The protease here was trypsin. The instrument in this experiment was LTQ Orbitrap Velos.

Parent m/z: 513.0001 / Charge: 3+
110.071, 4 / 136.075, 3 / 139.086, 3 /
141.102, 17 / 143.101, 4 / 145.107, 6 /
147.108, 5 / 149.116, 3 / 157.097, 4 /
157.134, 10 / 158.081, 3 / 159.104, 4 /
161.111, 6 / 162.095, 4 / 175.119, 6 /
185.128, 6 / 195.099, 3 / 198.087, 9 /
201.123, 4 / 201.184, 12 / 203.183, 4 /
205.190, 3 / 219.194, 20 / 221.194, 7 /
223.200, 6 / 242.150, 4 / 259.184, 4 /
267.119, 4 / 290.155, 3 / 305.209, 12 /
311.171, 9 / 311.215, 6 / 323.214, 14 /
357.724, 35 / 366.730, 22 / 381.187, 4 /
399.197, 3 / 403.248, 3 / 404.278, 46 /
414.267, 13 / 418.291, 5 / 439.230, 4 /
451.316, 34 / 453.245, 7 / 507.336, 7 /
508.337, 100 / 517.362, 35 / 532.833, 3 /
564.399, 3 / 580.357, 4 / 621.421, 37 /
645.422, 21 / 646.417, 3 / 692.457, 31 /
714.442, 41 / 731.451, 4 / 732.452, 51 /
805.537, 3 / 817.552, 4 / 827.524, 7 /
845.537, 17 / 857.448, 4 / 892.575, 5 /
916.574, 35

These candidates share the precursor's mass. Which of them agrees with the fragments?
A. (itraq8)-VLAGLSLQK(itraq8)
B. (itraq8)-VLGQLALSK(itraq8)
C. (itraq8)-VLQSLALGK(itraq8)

(C)

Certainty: confident
Interpreted peaks: 451.316 = y1; 508.337 = y2; 621.421 = y3; 311.215 = y3++; 692.457 = y4; 805.537 = y5; 892.575 = y6; 404.278 = b1; 517.362 = b2; 645.422 = b3; 732.452 = b4; 845.537 = b5; 916.574 = b6; 714.442 = b4-H2O; 827.524 = b5-H2O; 157.134 = int(LA-CO); 185.128 = int(LA); 201.123 = int(SL); 242.150 = int(LQ); 305.209 = cleaved tag